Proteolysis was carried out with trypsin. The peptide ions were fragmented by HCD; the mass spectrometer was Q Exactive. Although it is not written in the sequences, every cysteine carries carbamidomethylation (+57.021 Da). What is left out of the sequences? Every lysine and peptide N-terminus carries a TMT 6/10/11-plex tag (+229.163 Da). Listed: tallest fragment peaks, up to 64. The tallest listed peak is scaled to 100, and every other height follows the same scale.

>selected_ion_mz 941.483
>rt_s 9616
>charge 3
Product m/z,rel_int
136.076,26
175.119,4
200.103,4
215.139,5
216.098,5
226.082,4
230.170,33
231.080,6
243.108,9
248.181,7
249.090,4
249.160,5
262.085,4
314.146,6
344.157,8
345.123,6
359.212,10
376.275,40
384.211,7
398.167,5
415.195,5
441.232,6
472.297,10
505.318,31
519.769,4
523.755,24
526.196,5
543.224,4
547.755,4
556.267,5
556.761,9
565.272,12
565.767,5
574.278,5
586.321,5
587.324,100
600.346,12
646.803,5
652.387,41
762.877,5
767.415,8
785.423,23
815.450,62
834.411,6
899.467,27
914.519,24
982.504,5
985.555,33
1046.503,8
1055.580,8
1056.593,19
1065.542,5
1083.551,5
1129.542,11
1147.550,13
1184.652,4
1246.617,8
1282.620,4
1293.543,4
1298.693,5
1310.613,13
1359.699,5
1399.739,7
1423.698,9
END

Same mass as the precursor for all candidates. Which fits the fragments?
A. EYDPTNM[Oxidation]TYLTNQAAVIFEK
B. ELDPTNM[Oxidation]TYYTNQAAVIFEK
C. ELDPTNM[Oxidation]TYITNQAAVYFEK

Candidate C.

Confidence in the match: 0.99
Peaks accounted for:
587.324 b3+
815.450 y4+
652.387 y3+
376.275 y1+
985.555 y6+
230.170 tag ion
505.318 y2+
899.467 b6+
136.076 Y immonium
914.519 y5+
785.423 b5+
1056.593 y7+
1147.550 b8+
1310.613 b9+
1129.542 b8-H2O+
472.297 b2+
359.212 b1+
1423.698 b10+
243.108 int. NQ
767.415 b5-H2O+
1046.503 b7+
344.157 int. TNQ
1246.617 b9-CH4SO+
1399.739 y10+
314.146 int. NQA
231.080 int. M[Oxidation]T-H2O
1083.551 b8-CH4SO+
216.098 int. TN
1298.693 y9+
982.504 b7-CH4SO+
1359.699 b10-CH4SO+
215.139 int. IT
526.196 int. NM[Oxidation]TY
415.195 int. TNQA
262.085 int. NM[Oxidation]
1184.652 y8+
249.090 int. M[Oxidation]T
1282.620 a9+
200.103 int. QA